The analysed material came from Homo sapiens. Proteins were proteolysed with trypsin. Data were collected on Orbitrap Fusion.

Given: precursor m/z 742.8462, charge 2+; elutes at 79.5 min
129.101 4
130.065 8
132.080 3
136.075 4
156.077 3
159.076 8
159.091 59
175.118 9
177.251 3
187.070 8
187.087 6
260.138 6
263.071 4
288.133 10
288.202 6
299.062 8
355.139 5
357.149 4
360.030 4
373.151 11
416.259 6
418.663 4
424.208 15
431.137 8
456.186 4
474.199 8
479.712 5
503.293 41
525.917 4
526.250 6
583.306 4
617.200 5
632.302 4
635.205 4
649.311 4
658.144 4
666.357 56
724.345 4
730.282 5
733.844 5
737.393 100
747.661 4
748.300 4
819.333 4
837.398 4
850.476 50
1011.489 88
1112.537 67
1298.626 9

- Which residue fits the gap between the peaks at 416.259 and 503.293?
  The distance between the peaks is 87.034, which fits the residue mass of serine (S), 87.032.

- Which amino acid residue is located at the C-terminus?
  Arginine, i.e. R.

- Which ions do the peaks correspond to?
  immonium Y (136.075), a2 (159.076), immonium W (159.091), y1 (175.118), b2 (187.070), WT-CO internal (260.138), TC[Carboxymethyl] internal (263.071), WT internal (288.133), y2 (288.202), b3-H2O (355.139), b3 (373.151), y3 (416.259), b4-H2O (456.186), b4 (474.199), y4 (503.293), b5-H2O (617.200), b5 (635.205), y5 (666.357), b6-H2O (730.282), parent-H2O++ (733.844), y6 (737.393), b6 (748.300), b7 (819.333), y7 (850.476), y8 (1011.489), y9 (1112.537), y10 (1298.626)

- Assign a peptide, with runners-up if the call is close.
  GEWTC[Carboxymethyl]IAYSQLR (prob. 99%)

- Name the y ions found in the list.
  y1, y2, y3, y4, y5, y6, y7, y8, y9 and y10.